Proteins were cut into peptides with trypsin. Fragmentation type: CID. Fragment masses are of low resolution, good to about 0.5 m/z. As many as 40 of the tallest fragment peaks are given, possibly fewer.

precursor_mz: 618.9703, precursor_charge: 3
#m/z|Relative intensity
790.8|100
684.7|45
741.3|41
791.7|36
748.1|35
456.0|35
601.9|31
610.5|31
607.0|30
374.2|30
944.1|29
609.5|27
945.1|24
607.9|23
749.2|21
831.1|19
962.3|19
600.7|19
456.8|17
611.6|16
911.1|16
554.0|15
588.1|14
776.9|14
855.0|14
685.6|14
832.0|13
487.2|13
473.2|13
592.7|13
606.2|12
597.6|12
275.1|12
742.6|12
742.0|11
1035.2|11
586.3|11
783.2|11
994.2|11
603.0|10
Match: TPLM[Oxidation]QEDIYNM[Oxidation]LVQK, high, 90%
Formula: C80H131N19O27S2 | Theoretical neutral mass: 1853.8903 Da | Bond coverage: 7 of 14 | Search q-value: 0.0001 | Residues the ladder does not order: T1-D7, N10-M11
Identified fragments: y2 = 275.1, y3 = 374.2, y4 = 487.2, y6 = 748.1, y7 = 911.1, y7^2 = 456.0, b7 = 831.1, b8 = 944.1, b9^2 = 554.0, b11^2 = 684.7, b12^2 = 741.3, b13^2 = 790.8, b14^2 = 855.0, b10-H2O^2 = 601.9, y6+i = 749.2, b7+i = 832.0